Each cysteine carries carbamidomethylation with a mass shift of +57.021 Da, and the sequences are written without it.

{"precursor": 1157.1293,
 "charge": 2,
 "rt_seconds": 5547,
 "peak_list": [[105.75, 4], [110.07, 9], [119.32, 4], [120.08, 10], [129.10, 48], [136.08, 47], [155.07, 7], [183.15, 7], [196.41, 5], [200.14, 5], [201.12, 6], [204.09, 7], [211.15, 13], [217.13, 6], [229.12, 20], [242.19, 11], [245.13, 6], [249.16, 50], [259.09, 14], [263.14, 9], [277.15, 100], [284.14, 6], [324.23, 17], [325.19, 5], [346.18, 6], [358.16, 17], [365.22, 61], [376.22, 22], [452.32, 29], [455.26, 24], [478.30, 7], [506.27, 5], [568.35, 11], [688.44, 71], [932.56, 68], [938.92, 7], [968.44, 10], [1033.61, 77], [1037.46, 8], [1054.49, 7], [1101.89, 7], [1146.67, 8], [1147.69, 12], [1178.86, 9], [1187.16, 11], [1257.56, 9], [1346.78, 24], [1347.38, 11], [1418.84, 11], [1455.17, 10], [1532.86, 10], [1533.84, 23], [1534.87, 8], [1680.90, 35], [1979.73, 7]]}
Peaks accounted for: {"y3 +KAF": 365.22, "y4 +L": 478.30, "y6 +PL": 688.44, "y8 +PF": 932.56, "y9 +T": 1033.61, "y14": 1532.86, "b2 +LY": 277.15, "b3 +V": 376.22, "a2": 249.16, "internal PL-CO": 183.15, "internal KA": 200.14, "internal SL": 201.12, "internal PL": 211.15, "internal PF-CO": 217.13, "internal VE": 229.12, "internal LK": 242.19, "internal PF": 245.13, "internal EE": 259.09, "internal YV": 263.14, "internal PLL": 324.23, "internal TPF": 346.18, "internal VEE": 358.16, "internal PLLK": 452.32, "internal PFPL": 455.26, "internal PFPLL": 568.35, "Imm-F": 120.08, "Imm-Y": 136.08}
Candidate peptides:
* LYVEEFDASLLTPFPLLKAF: 90%
Calculated monoisotopic mass: 2312.2344 Da
Precursor error: +4.2 ppm
Cleavages seen: 8 of 19
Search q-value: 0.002
Measured neutral mass: 2312.244 Da
Order not fixed by the main ion series: L1-Y2, E4-F6, D7-L11, P13-F14, P15-L16, K18-F20

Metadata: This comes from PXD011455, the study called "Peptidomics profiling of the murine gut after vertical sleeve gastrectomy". This one is from Mus musculus. Tissue homogenised in 6M guanidine HCl, proteins precipitated with 80% acetonitrile, HLB micro-elution SPE, reduction and alkylation; nano and normal flow LC-MS/MS on Ultimate 3000 with Q Exactive Plus, data-dependent acquisition, intact peptide search. Sample details: extract: 80% acetonitrile supernatant, HLB solid phase extraction, reduced and alkylated peptides. Was there a digestion step? No, the peptides were measured without protease treatment.